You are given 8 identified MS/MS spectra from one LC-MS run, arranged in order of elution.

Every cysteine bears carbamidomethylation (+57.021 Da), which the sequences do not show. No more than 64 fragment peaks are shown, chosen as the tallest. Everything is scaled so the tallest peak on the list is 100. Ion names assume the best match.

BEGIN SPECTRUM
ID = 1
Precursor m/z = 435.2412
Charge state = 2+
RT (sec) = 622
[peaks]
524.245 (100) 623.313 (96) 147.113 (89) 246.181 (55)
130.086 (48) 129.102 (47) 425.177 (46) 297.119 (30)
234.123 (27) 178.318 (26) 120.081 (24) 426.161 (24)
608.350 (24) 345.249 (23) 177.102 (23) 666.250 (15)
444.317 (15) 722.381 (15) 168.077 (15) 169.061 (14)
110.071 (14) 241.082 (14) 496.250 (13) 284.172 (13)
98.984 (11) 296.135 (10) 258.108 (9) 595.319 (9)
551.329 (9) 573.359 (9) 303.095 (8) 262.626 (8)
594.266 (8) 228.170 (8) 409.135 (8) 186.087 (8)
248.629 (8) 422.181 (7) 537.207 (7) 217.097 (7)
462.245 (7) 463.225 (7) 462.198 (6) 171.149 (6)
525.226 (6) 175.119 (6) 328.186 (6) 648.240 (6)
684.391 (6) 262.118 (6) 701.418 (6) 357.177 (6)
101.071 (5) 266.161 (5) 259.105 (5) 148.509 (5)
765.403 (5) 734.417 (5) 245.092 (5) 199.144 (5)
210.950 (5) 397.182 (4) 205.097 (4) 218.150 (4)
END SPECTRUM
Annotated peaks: 147.11 y(1) +K, 246.18 y(2) +V, 345.25 y(3) +V, 444.32 y(4) +V, 573.36 y(5) +E, 701.42 y(6) +Q, 169.06 b(2) +(-17.03)-QG, 297.12 b(3) +Q, 426.16 b(4) +E, 525.23 b(5) +V, 129.10 y(1)-H2O, 130.09 y(1)-NH3, 228.17 y(2)-H2O, 684.39 y(6)-NH3, 409.14 b(4)-NH3, 328.19 int. EVV, 357.18 int. QEV, 101.07 Q immonium
Match: (-17.03)-QGQEVVVK
Estimated probability: 99%
Other candidates: none in contention
Molecular formula: C38H64N10O13; Monoisotopic mass: 868.4654 Da; Order not shown by the fragments: Q1-G2

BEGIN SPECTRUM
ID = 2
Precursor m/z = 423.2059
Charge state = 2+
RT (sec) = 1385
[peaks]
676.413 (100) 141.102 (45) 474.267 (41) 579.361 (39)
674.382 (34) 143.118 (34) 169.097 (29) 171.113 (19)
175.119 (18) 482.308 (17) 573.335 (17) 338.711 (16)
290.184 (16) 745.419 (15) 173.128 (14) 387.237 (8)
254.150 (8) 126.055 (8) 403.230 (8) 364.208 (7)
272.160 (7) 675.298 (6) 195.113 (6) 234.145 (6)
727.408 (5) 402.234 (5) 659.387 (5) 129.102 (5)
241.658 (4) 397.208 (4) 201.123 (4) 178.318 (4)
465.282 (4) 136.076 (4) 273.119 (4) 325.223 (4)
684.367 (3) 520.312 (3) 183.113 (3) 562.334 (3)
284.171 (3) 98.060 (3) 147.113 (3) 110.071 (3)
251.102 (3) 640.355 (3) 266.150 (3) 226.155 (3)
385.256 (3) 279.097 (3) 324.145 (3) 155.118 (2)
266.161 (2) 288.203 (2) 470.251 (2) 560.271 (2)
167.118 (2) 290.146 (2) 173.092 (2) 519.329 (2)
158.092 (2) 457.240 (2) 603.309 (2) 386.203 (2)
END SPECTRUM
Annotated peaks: 147.11 y(1) +K, 234.15 y(2) +S, 397.21 y(3) +Y, 560.27 y(4) +Y, 675.30 y(5) +D, 171.11 b(2) +GL, 129.10 y(1)-H2O, 143.12 a(2), 136.08 Y immonium
Match: GLDYYSK
Estimated probability: 90%
Other candidates: none in contention
Molecular formula: C39H56N8O13; Monoisotopic mass: 844.3967 Da; Order not shown by the fragments: G1-L2

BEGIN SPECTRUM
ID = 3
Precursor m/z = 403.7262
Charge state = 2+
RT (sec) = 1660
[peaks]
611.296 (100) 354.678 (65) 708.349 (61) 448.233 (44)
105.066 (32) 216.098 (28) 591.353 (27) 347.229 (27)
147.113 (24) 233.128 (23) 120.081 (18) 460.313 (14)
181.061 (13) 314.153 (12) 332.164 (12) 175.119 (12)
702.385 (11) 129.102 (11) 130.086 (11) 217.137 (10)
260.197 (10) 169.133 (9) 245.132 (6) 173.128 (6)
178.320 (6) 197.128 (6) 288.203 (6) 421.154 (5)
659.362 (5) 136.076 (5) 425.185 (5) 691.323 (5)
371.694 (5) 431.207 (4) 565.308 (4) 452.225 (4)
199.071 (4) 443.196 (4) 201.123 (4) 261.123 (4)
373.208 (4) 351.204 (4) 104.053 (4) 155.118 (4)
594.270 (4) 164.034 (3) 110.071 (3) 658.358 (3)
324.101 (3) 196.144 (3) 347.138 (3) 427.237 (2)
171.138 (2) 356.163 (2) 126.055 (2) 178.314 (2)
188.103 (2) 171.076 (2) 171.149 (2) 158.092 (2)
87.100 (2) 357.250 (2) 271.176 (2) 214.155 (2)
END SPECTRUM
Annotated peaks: 147.11 y(1) +K, 260.20 y(2) +I, 347.23 y(3) +S, 460.31 y(4) +I, 591.35 y(5) +M, 216.10 b(2) +SQ, 347.14 b(3) +M, 129.10 y(1)-H2O, 130.09 y(1)-NH3, 702.39 y(6)-NH3, 351.20 y(6)-H2O(2+), 199.07 b(2)-NH3, 443.20 b(4)-NH3, 188.10 a(2), 314.15 int. MIS-H2O, 332.16 int. MIS, 104.05 M immonium
Match: SQMISIK
Estimated probability: 98%
Other candidates: none in contention
Molecular formula: C34H63N9O11S; Monoisotopic mass: 805.4368 Da; Order not shown by the fragments: S1-Q2

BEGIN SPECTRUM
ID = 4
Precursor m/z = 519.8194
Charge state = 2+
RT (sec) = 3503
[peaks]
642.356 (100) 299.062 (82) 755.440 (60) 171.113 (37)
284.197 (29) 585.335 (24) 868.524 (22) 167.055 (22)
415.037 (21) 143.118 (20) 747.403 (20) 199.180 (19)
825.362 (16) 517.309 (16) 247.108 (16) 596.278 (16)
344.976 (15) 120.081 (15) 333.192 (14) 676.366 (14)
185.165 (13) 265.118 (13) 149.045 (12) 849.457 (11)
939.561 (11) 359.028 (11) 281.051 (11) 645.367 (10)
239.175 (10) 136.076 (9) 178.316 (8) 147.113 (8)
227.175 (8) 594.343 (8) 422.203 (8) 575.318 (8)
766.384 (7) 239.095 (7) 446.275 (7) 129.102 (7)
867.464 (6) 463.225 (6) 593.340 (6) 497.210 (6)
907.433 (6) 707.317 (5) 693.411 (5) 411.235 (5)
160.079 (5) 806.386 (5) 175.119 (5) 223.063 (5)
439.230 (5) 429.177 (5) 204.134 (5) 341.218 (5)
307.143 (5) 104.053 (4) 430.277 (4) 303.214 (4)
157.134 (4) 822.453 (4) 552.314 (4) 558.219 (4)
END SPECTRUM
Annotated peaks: 147.11 y(1) +K, 204.13 y(2) +G, 585.34 y(6), 642.36 y(7) +G, 755.44 y(8) +I, 868.52 y(9) +I, 939.56 y(10) +A, 171.11 b(2) +VA, 284.20 b(3) +I, 129.10 y(1)-H2O, 143.12 a(2), 439.23 int. PNGIG
Match: VAIIGPNGIGK
Estimated probability: 99%
Other candidates: none in contention
Molecular formula: C47H83N13O13; Monoisotopic mass: 1037.6233 Da; Order not shown by the fragments: P6-I9

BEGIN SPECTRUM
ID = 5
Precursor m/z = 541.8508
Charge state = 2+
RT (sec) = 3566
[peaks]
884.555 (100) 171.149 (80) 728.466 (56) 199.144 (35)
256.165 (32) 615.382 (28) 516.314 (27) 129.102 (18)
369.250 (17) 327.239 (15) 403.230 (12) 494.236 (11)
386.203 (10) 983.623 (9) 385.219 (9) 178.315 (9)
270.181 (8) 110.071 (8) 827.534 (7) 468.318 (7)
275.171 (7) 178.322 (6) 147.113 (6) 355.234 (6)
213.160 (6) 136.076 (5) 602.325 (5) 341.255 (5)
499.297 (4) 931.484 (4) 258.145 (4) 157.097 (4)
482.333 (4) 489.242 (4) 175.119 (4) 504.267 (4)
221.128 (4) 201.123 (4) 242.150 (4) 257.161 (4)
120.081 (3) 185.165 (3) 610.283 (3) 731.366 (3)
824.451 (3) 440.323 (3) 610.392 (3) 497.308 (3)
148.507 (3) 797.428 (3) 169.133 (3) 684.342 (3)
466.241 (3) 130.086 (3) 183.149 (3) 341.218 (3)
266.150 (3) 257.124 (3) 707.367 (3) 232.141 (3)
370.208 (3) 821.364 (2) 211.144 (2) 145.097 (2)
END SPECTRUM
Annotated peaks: 147.11 y(1) +K, 275.17 y(2) +Q, 403.23 y(3) +Q, 516.31 y(4) +I, 615.38 y(5) +V, 728.47 y(6) +L, 827.53 y(7) +V, 884.56 y(8) +G, 983.62 y(9) +V, 199.14 b(2) +VV, 256.17 b(3) +G, 355.23 b(4) +V, 468.32 b(5) +L, 129.10 y(1)-H2O, 130.09 y(1)-NH3, 257.16 y(2)-H2O, 258.15 y(2)-NH3, 385.22 y(3)-H2O, 386.20 y(3)-NH3, 171.15 a(2), 327.24 a(4), 440.32 a(5), 157.10 int. VG, 185.17 int. VL-CO, 213.16 int. VL, 242.15 int. IQ, 257.12 int. QQ, 270.18 int. GVL, 341.22 int. VIQ, 369.25 int. VGVL, 370.21 int. IQQ
Match: VVGVLVIQQK
Estimated probability: 99%
Other candidates: none in contention
Molecular formula: C50H91N13O13; Monoisotopic mass: 1081.6859 Da; Order not shown by the fragments: none

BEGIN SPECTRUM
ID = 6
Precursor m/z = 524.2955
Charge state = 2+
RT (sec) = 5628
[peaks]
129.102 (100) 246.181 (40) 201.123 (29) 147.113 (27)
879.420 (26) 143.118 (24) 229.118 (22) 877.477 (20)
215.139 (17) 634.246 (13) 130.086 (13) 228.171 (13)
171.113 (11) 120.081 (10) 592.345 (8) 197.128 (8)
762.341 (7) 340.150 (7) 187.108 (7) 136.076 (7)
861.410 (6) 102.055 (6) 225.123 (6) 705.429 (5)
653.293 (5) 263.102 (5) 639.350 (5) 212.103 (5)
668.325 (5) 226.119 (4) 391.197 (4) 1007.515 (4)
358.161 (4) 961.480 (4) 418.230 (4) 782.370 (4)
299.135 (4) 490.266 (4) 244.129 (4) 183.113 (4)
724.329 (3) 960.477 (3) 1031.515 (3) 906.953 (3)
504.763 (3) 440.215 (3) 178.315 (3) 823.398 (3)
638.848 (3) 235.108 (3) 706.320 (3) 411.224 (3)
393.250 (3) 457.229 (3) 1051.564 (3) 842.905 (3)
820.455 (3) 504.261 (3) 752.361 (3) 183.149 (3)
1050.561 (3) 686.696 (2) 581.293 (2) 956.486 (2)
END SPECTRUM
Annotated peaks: 147.11 y(1) +K, 246.18 y(2) +V, 393.25 y(3) +F, 592.35 y(5) +AQ, 705.43 y(6) +I, 820.46 y(7) +D, 877.48 y(8) +G, 171.11 b(2) +GL, 129.10 y(1)-H2O, 130.09 y(1)-NH3, 228.17 y(2)-H2O, 143.12 a(2), 120.08 F immonium
Match: GLGDIAQFVK
Estimated probability: 99%
Other candidates: none in contention
Molecular formula: C48H78N12O14; Monoisotopic mass: 1046.5760 Da; Order not shown by the fragments: G1-L2, A6-Q7
Another precursor seems to contribute: VELDVKFDFDKAVVKPNSYGDVK (5+), giving 229.12 b(2), 418.23 y(4), 457.23 b(4), 581.29 y(5), 668.33 y(6), 782.37 y(7), 879.42 y(8), 1007.52 y(9)

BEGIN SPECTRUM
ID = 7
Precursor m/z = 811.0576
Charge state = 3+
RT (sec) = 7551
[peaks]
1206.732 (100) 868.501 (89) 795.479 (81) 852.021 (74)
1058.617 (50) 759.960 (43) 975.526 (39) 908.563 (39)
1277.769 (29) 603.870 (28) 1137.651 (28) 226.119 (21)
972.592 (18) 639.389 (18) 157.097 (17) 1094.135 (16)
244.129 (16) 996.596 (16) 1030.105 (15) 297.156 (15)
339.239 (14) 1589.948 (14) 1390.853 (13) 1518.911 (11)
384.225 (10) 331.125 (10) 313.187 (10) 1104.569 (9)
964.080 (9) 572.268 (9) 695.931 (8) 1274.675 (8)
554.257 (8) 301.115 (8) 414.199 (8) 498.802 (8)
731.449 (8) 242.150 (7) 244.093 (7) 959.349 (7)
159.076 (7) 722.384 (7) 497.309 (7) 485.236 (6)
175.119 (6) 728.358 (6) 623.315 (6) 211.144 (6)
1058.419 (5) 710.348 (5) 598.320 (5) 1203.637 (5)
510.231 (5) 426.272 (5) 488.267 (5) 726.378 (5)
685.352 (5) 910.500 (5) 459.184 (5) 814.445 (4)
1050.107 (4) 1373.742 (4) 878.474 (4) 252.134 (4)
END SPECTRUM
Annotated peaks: 175.12 y(1) +R, 510.23 y(4) +GYD, 623.32 y(5) +I, 722.38 y(6) +V, 878.47 y(8) +GV, 975.53 y(9) +P, 488.27 y(9)(2+), 1104.57 y(10) +E, 1203.64 y(11) +V, 1274.68 y(12) +A, 1373.74 y(13) +V, 959.35 b(8), 1058.42 b(9) +V
Match: EQWDDGNNVVAVEPGVVIGYDR
Estimated probability: 90%
Other candidates: none in contention
Molecular formula: C106H159N29O37; Monoisotopic mass: 2430.1452 Da; Order not shown by the fragments: E1-N8, G15-V16, G19-D21
Another precursor seems to contribute: GVSAGDQLIAGALAPIKPGNALQLR (3+), giving 157.10 b(2), 244.13 b(3), 728.36 b(8), 868.50 y(8), 996.60 y(9), 1206.73 y(11), 1277.77 y(12), 1390.85 y(13), 1518.91 y(15), 1589.95 y(16)

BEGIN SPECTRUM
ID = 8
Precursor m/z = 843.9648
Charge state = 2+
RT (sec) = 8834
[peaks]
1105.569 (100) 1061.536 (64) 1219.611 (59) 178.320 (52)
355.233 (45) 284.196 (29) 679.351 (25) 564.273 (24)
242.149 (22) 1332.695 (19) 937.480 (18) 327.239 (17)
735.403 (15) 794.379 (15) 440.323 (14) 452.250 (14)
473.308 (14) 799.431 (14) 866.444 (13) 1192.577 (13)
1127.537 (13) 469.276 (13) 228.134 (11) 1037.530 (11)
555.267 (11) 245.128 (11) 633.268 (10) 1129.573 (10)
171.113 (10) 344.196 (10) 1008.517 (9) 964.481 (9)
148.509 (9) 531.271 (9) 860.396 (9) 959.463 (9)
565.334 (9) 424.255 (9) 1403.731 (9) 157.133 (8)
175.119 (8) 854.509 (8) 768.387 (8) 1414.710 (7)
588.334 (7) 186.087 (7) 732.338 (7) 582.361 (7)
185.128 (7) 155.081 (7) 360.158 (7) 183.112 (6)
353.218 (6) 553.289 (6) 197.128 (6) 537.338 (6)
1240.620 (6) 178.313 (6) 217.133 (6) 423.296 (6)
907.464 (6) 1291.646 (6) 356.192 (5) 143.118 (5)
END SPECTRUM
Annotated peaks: 473.31 y(4), 588.33 y(5) +D, 735.40 y(6) +F, 866.44 y(7) +M, 937.48 y(8) +A, 1008.52 y(9) +A, 1105.57 y(10) +P, 553.29 y(10)(2+), 1219.61 y(11) +N, 1332.70 y(12) +I, 1403.73 y(13) +A, 171.11 b(2) +LG, 284.20 b(3) +I, 355.23 b(4) +A, 582.36 b(6) +IN, 565.33 b(6)-NH3, 143.12 a(2), 327.24 a(4), 242.15 int. GIA, 633.27 int. PAAMFD
Match: LGIAINPAAMFDVQVK
Estimated probability: 99%
Other candidates: none in contention
Molecular formula: C77H127N19O21S; Monoisotopic mass: 1685.9175 Da; Order not shown by the fragments: L1-G2, V13-K16

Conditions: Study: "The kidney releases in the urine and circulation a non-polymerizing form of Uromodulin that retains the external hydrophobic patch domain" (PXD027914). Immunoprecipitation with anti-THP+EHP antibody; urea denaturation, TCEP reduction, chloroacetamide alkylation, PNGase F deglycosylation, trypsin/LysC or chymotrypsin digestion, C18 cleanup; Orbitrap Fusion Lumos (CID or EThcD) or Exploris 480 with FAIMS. Recorded for this sample: organism: Homo sapiens; method: Orbitrap Fusion Lumos, trypsin digest, EThcD. Peptides were generated by digestion with trypsin. The spectra were recorded with HCD fragmentation.